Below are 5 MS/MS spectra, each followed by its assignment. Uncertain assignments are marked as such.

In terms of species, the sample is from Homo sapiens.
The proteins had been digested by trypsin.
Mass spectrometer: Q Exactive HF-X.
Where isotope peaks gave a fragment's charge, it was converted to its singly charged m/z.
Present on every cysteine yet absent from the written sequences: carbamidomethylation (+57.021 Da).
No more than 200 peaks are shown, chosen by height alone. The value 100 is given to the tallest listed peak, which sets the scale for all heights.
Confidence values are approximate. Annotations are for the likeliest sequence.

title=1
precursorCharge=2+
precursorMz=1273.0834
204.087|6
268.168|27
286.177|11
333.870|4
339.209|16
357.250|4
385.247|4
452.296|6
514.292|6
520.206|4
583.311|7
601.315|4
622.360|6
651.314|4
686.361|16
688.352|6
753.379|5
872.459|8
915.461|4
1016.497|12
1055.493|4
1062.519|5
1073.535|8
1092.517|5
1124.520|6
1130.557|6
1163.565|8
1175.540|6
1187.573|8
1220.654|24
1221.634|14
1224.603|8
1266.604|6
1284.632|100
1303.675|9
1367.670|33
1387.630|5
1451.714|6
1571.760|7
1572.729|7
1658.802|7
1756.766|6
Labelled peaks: 268.17 y2, 339.21 y3, 452.30 y4, 686.36 y6, 872.46 y8, 1073.54 y11, 1130.56 y12, 1187.57 y13, 1284.63 y14, 1756.77 y18, 286.18 b3, 385.25 b4, 514.29 b5, 601.32 b6, 688.35 b7, 622.36 y6-CH4SO, 1266.60 y14-H2O, 1367.67 y15-H3PO4, 1571.76 y17-H3PO4, 1658.80 y18-H3PO4, 583.31 b6-H2O, 1062.52 b11-H2O, 1163.57 b12-H3PO4, 357.25 a4
Proposed peptide: ATLVESSTSGFT(+79.97)PGGGGSSVSM(+15.99)IASR(+6.02) (confidence 98%)
Bonds covered: 15 of 25
From protein: Nuclear autoantigenic sperm protein (NASP, P49321)
Taxon: Homo sapiens

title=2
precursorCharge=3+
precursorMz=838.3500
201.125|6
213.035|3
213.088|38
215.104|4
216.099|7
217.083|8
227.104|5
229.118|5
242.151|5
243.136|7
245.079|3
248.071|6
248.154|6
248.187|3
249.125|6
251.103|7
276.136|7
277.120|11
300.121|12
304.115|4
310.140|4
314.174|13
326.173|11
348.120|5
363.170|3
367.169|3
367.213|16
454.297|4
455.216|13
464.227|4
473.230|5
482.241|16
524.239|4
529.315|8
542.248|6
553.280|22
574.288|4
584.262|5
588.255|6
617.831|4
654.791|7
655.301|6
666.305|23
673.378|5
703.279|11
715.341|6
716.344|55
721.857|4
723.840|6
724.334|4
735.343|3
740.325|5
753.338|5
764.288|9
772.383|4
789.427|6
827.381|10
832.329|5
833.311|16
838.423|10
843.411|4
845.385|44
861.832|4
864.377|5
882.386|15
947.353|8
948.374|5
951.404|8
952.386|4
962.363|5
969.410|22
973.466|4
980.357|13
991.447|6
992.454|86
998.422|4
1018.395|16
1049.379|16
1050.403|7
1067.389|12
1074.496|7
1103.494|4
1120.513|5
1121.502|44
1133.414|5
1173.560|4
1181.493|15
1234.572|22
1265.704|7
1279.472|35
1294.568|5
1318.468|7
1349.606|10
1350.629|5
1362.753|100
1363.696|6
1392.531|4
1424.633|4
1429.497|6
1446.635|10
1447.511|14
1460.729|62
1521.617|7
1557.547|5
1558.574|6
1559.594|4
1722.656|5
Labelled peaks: 367.21 y3, 482.24 y4, 553.28 y5, 716.34 y6, 845.39 y7, 992.45 y8, 1121.50 y9, 1234.57 y10, 1349.61 y11, 1446.64 y12, 723.84 y12 2+, 248.15 b2, 764.29 b6, 980.36 b8, 1067.39 b9, 1279.47 b11, 1392.53 b12, 1521.62 b13, 464.23 y4-H2O, 827.38 y7-H2O, 1103.49 y9-H2O, 666.31 b6-H3PO4, 753.34 b7-H3PO4, 833.31 b7-H2O, 882.39 b8-H3PO4, 962.36 b8-H2O, 969.41 b9-H3PO4, 1049.38 b9-H2O, 1181.49 b11-H3PO4, 1294.57 b12-H3PO4, 201.13 int DL-CO, 213.09 int PD, 217.08 int SE, 229.12 int DL, 243.14 int LE, 249.13 int EF-CO, 251.10 int YS, 277.12 int EF, 300.12 int SPD, 304.12 int SES, 326.17 int PDL, 455.22 int PDLE
Proposed peptide: K(+4.03)DS(+79.97)EGYSESPDLEFEYADTDK(+4.03) (confidence 98%)
Bonds covered: 13 of 20
From protein: Striatin-interacting protein 1 (STRIP1, Q5VSL9)
Taxon: Homo sapiens

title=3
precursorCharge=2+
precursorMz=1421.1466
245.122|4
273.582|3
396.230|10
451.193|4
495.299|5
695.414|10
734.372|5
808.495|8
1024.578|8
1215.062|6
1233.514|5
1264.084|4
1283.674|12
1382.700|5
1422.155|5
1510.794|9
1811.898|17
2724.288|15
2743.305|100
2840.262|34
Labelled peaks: 396.23 y3, 495.30 y4, 695.41 y6, 808.50 y7, 1024.58 y9, 1283.67 y11, 1510.79 y13, 1811.90 y16, 734.37 b7, 1233.51 b12-H3PO4
Proposed peptide: SLDNK(+4.03)GDT(+79.97)DGEDQVCVSEISIVTNR(+6.02) (confidence 60%) / S(+79.97)LDNK(+4.03)GDTDGEDQVCVSEISIVTNR(+6.02) (confidence 30%)
Too few site-determining ions to place the modification firmly.
From protein: Aftiphilin (AFTPH, Q6ULP2)
Taxon: Homo sapiens

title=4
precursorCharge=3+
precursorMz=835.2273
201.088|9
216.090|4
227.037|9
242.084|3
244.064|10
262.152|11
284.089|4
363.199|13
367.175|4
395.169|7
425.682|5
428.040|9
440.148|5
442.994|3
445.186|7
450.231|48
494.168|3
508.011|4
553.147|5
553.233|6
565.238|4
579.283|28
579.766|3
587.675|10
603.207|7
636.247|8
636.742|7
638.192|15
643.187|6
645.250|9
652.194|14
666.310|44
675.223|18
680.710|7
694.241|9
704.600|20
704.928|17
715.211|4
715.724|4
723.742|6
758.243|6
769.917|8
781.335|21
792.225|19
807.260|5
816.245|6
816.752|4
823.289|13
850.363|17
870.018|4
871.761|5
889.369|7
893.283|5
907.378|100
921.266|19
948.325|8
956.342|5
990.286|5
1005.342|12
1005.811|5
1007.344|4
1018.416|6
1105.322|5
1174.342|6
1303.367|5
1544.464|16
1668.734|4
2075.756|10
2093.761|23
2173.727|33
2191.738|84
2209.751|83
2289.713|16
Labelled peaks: 262.15 y2, 363.20 y3, 450.23 y4, 579.28 y5, 666.31 y6, 781.34 y7, 948.33 y8, 1005.34 y9, 201.09 b2, 395.17 b4, 792.23 b7, 921.27 b8, 850.36 y8-H3PO4, 425.68 y8-H3PO4 2+, 907.38 y9-H3PO4, 694.24 b7-H3PO4, 823.29 b8-H3PO4, 990.29 b9-H3PO4, 1105.32 b10-H3PO4, 367.18 a4
Proposed peptide: AEGHS(+79.97)DDES(+79.97)DS(+79.97)EGS(+79.97)DSESTSR (confidence 98%)
Bonds covered: 12 of 20
From protein: Serine/threonine-protein kinase 26 (STK26, Q9P289)
Taxon: Homo sapiens

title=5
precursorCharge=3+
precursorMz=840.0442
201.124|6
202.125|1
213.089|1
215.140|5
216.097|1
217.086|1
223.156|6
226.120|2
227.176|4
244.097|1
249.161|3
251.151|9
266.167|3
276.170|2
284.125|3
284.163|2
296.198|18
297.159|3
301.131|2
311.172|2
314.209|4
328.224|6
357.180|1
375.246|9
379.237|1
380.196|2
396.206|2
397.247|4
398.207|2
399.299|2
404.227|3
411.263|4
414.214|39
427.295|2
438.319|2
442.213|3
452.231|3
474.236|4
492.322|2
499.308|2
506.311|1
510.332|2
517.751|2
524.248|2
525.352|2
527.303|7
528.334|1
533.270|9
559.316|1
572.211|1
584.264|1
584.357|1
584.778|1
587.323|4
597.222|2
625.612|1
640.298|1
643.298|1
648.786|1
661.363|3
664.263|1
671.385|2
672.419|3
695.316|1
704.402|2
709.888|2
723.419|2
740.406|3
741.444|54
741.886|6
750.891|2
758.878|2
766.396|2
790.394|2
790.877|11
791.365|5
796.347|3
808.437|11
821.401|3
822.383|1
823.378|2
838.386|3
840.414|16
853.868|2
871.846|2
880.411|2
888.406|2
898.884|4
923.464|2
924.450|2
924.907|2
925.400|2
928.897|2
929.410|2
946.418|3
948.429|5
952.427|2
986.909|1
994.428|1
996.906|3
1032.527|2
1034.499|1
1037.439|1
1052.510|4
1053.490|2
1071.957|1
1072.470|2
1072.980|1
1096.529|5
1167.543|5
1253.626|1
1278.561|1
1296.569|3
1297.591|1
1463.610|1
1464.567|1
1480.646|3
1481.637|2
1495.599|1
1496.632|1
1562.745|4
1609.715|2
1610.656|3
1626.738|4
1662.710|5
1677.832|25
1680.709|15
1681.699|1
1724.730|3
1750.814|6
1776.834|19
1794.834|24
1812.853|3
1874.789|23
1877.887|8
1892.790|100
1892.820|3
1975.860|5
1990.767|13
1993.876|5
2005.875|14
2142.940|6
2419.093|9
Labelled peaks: 266.17 y2, 452.23 y4, 584.36 y5, 671.39 y6, 838.39 y7, 2419.09 y25, 201.12 b2, 314.21 b3, 427.30 b4, 284.16 y5-NH3 2+, 740.41 y7-H3PO4, 1724.73 y19-H2O, 898.88 y20-NH3 2+, 1812.85 y21-H3PO4, 1892.82 y21-H2O, 1993.88 y22-H3PO4, 296.20 b3-H2O, 510.33 b5-H3PO4, 399.30 a4, 202.13 b2 iso1
Proposed peptide: VTLLT(+79.97)PAGATGSGGGTSGDS(+79.97)SK(+4.03)GEDK(+4.03) (confidence 35%) / VTLLTPAGATGSGGGTS(+79.97)GDS(+79.97)SK(+4.03)GEDK(+4.03) (confidence 20%) / VTLLTPAGATGSGGGT(+79.97)SGDS(+79.97)SK(+4.03)GEDK(+4.03) (confidence 10%) / VTLLTPAGATGS(+79.97)GGGTSGDS(+79.97)SK(+4.03)GEDK(+4.03) (confidence 10%)
Too few site-determining ions to place the modification firmly.